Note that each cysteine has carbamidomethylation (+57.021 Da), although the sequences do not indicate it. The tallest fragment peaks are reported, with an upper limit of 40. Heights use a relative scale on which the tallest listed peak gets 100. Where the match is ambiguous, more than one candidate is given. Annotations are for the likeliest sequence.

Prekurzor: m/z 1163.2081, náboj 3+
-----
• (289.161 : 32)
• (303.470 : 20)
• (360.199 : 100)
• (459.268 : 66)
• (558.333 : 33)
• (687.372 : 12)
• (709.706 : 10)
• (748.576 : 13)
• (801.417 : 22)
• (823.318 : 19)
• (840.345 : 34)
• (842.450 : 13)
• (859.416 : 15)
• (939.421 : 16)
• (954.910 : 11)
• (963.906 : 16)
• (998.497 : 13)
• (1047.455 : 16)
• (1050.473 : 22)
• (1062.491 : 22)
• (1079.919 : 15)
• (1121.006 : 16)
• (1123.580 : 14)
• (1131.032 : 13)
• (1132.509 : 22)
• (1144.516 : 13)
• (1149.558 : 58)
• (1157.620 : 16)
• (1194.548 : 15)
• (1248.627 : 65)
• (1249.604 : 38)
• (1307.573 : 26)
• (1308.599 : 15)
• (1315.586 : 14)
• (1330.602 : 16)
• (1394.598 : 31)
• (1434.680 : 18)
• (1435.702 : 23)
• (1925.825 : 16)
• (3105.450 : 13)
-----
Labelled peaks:
289.161: y2 +NR
360.199: y3 +A
459.268: y4 +V
558.333: y5 +V
687.372: y6 +E
801.417: y7 +N
1062.491: y9 +NM[Oxidation]
1307.573: y11 +NM
1394.598: y12 +S
1925.825: y18
840.345: b7
1050.473: b9 +PL
1149.558: b10 +V
1248.627: b11 +V
1434.680: b12 +W
998.497: y9-CH4SO
1330.602: y12-CH4SO
954.910: y18-NH3++
823.318: b7-NH3
1132.509: b10-NH3
Potential peptides:
  GKYDDNFPLVVWQTGSGTQSNMNM[Oxidation]NEVVANR (prob. 95%)
Modifications: oxidation on M24 | Error: +2.6 ppm | Matched intensity: 66% | Bond coverage: 15 of 30 | Protein: Fumarate hydratase class II (fumC, A0ABM5M0W0) | Organism: Bacillus atrophaeus | Precursor neutral mass: 3486.602 Da

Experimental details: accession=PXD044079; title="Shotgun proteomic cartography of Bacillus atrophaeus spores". The sample was taken from Bacillus atrophaeus ATCC 9372. The sample: strain: ATCC 9372; material: spores; extract: SDS-PAGE single band, trypsin digest. The enzyme used for digestion was trypsin. Instrument: Q Exactive HF.